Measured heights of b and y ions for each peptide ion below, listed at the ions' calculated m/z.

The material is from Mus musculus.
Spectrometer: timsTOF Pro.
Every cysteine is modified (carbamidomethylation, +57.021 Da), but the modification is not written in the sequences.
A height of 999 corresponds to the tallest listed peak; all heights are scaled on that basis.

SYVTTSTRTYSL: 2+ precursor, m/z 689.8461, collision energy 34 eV
#1 350.171 ... 333 [b3]
#2 451.219 ... 814 [b4]
#3 639.298 ... 416 [b6]
#4 639.346 ... 268 [y5]
#5 740.394 ... 389 [y6]
#6 827.426 ... 731 [y7]
#7 928.473 ... 657 [y8]
#8 997.495 ... 231 [b9]
#9 1029.521 ... 999 [y9]

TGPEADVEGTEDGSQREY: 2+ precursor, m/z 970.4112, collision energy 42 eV
#1 385.172 ... 491 [b4]
#2 456.209 ... 448 [b5]
#3 467.225 ... 542 [y3]
#4 571.236 ... 508 [b6]
#5 595.283 ... 999 [y4]
#6 670.304 ... 77 [b7]
#7 739.337 ... 586 [y6]
#8 799.347 ... 413 [b8]
#9 854.364 ... 276 [y7]
#10 856.368 ... 844 [b9]
#11 957.416 ... 491 [b10]

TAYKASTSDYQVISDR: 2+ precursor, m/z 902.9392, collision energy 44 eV
#1 336.155 ... 500 [b3]
#2 377.178 ... 550 [y3]
#3 464.250 ... 764 [b4]
#4 490.262 ... 816 [y4]
#5 535.287 ... 734 [b5]
#6 589.330 ... 693 [y5]
#7 622.320 ... 999 [b6]
#8 717.389 ... 235 [y6]
#9 723.367 ... 479 [b7]
#10 810.399 ... 357 [b8]
#11 880.452 ... 418 [y7]
#12 925.426 ... 530 [b9]
#13 995.479 ... 245 [y8]
#14 1082.511 ... 469 [y9]

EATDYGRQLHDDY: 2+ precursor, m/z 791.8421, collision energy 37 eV
#1 302.135 ... 575 [b3]
#2 417.162 ... 594 [b4]
#3 549.194 ... 933 [y4]
#4 637.246 ... 537 [b6]
#5 662.278 ... 189 [y5]
#6 790.337 ... 556 [y6]
#7 793.348 ... 999 [b7]
#8 921.406 ... 94 [b8]
#9 946.438 ... 311 [y7]
#10 1003.459 ... 405 [y8]
#11 1034.490 ... 104 [b9]